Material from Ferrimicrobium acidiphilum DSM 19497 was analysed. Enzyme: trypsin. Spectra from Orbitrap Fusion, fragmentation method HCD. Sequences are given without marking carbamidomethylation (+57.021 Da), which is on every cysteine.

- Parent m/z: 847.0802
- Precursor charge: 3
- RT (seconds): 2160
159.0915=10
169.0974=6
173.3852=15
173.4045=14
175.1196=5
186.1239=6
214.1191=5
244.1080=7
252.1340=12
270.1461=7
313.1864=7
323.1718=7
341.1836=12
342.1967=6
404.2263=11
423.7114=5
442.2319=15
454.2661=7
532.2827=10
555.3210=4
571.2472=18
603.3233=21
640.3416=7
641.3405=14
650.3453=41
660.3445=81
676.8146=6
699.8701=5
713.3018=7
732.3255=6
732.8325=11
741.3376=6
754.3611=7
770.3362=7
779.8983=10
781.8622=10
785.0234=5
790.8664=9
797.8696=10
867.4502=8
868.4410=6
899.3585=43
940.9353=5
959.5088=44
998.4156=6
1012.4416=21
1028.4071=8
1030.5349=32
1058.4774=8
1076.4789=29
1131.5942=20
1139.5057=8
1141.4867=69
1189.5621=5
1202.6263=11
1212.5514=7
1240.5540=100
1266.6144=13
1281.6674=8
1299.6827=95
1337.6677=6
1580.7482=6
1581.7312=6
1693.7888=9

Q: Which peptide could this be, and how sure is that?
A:
* IEHDSMGEIEVPATALWGAQTQR - very strong, 99%

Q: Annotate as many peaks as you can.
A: y1 175.1196, y3 404.2263, y4 532.2827, y5 603.3233, y6 660.3445, y7 2+ 423.7114, y8 959.5088, y10 1131.5942, y11 1202.6263, y12 1299.6827, y12 2+ 650.3453, b8 899.3585, b9 1012.4416, b10 1141.4867, b10 2+ 571.2472, b11 1240.5540, b15 2+ 790.8664, y12-H2O 1281.6674, y12-H2O 2+ 641.3405, b15-H2O 2+ 781.8622, a11 1212.5514, int(PA) 169.0974, int(WG) 244.1080, int(PAT-H2O) 252.1340, int(PAT) 270.1461, int(PATA) 341.1836, int(PATAL) 454.2661, imm. W 159.0915

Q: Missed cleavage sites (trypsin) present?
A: Zero missed sites.

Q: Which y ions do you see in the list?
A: y1, y3, y4, y5, y6, y7, y8, y10, y11 and y12.

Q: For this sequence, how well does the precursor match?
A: We calculate m/z 847.0797, so the error is +0.6 ppm.

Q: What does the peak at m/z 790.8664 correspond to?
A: The peak at m/z 790.8664 is b15 2+: the first 15 residues (IEHDSMGEIEVPATA), charge 2+.